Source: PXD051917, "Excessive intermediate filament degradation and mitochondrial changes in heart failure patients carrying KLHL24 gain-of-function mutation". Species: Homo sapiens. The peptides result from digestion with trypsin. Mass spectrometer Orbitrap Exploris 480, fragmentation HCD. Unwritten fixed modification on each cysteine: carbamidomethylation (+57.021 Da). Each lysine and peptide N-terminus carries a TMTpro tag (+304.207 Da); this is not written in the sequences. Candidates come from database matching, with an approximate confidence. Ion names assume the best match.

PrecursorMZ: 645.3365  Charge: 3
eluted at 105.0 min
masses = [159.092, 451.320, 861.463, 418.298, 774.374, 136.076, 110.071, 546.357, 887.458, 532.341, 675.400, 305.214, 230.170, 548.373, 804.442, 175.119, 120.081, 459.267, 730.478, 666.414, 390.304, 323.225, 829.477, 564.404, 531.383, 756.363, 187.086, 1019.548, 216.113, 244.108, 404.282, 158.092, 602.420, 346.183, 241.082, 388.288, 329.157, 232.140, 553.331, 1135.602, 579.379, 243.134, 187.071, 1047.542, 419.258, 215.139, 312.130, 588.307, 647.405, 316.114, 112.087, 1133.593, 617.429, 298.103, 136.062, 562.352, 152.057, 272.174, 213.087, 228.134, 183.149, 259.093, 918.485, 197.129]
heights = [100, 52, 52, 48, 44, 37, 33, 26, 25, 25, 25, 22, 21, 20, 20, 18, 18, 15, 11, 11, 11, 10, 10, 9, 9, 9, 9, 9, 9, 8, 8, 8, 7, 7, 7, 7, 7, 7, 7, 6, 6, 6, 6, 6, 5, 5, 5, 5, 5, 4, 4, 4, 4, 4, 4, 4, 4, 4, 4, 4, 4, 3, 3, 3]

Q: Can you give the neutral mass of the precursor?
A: From (m/z − 1.00728) × 3 we get 1932.988 Da.

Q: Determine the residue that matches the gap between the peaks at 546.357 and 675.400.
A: The match is glutamate (E): gap 129.043, residue mass 129.043.

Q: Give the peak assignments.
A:
175.12: y1 +R
232.14: y2 +G
346.18: y3 +N
459.27: y4 +L
588.31: y5 +E
774.37: y7 +EG
887.46: y8 +L
418.30: b1 +L
546.36: b2 +Q
675.40: b3 +E
804.44: b4 +E
861.46: b5 +G
1047.54: b6 +W
158.09: y1-NH3
329.16: y3-NH3
756.36: y7-H2O
390.30: a1
647.41: a3
1019.55: a6
187.07: internal-EG
215.14: internal-LE-CO
216.11: internal-GW-CO
228.13: internal-LN
241.08: internal-EE-H2O
243.13: internal-LE
244.11: internal-GW
259.09: internal-EE
298.10: internal-EEG-H2O
316.11: internal-EEG
112.09: Imm-R-NH3
159.09: Imm-W
305.21: intact tag

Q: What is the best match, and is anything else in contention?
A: LQEEGWLEGELNGR [99%]

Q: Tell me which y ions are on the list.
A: y1, y2, y3, y4, y5, y7 and y8.